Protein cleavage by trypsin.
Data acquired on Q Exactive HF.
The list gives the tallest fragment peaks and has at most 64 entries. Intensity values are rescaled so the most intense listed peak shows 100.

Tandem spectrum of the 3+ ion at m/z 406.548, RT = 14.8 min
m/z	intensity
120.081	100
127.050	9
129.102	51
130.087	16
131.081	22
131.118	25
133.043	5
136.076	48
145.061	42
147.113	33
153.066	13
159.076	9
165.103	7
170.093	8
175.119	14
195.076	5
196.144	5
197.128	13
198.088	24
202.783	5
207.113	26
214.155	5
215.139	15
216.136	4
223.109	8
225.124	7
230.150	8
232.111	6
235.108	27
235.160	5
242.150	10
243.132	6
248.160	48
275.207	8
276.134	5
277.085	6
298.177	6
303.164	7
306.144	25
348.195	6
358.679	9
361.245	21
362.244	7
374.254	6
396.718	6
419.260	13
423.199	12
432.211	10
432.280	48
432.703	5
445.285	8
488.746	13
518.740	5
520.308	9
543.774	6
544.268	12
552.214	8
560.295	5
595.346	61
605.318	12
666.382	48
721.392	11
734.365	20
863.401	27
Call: LQIEEC(cam)AAKR
Match confidence: 0.99
Elemental formula: C50H88N16O17S | Theoretical neutral mass: 1216.6234 Da | Bonds covered: 7 of 9 | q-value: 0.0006 | Observed mass: 1216.622 Da | Residues whose order the peaks leave open: L1-Q2, A8-K9
Assigned peaks: y1 (175.119), y3 (374.254), y4 (445.285), y5 (605.318), y5++ (303.164), y6 (734.365), y7 (863.401), y7++ (432.211), y8++ (488.746), b2 (242.150), y6-H2O++ (358.679), y7-H2O++ (423.199), y9-H2O++ (543.774), y9-NH3++ (544.268), b2-NH3 (225.124), a2 (214.155), immonium C(cam) (133.043)